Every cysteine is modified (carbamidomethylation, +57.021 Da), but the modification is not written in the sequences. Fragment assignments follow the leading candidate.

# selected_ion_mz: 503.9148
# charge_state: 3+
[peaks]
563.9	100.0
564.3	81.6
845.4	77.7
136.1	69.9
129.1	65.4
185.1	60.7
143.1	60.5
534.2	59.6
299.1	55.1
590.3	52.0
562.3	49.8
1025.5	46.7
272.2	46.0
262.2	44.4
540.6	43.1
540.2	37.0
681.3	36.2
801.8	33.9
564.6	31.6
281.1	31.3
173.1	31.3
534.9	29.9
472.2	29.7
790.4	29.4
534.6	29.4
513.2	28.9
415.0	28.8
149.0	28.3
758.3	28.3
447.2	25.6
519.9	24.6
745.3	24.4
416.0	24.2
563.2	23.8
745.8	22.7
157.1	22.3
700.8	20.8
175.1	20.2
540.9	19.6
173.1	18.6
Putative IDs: no reliable match
Observed mass: 1508.723 Da

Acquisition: The sample was sourced from Plasmodium berghei anka. The sample: strain: ANKA; extract: anti-HA co-immunoprecipitation. MS2 resolution: low (0.5 m/z tolerance).